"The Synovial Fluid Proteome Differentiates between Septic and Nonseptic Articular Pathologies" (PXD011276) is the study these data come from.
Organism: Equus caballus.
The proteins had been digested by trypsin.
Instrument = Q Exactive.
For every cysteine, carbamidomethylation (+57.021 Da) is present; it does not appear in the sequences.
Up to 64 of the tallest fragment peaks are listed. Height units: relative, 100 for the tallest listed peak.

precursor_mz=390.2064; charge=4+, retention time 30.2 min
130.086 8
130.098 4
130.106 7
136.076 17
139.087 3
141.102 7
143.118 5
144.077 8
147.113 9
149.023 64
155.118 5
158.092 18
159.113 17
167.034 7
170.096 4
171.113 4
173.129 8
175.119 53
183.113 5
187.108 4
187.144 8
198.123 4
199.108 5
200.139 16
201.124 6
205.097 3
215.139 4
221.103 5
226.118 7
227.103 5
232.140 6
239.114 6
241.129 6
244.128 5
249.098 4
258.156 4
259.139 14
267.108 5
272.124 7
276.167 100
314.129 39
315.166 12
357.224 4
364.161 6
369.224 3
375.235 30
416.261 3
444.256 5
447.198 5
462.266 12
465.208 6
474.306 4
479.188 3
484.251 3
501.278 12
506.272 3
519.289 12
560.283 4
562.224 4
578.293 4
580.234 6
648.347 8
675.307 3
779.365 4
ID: AKDPEHTLFGSVTR
Conf.: almost certain, 99%
PTMs: none | Mass error: +1.1 ppm | Intensity explained: 61% | Backbone bonds with an ion: 8 of 13 | Order taken from the database: A1-K2, P4-T7, L8-F9
Explained peaks: 175.12 [y1] | 276.17 [y2] | 375.24 [y3] | 462.27 [y4] | 519.29 [y5] | 200.14 [b2] | 315.17 [b3] | 779.37 [b7] | 158.09 [y1-NH3] | 258.16 [y2-H2O] | 259.14 [y2-NH3] | 357.22 [y3-H2O] | 444.26 [y4-H2O] | 501.28 [y5-H2O] | 648.35 [y6-H2O] | 183.11 [b2-NH3] | 159.11 [internal SV-CO] | 173.13 [internal VT-CO] | 187.11 [internal SV] | 187.14 [internal TL-CO] | 199.11 [internal PE-CO] | 201.12 [internal VT] | 205.10 [internal FG] | 215.14 [internal TL] | 221.10 [internal HT-H2O] | 227.10 [internal PE] | 239.11 [internal HT] | 244.13 [internal KD] | 249.10 [internal EH-H2O] | 267.11 [internal EH] | 364.16 [internal PEH] | 465.21 [internal PEHT] | 479.19 [internal DPEH] | 578.29 [internal PEHTL]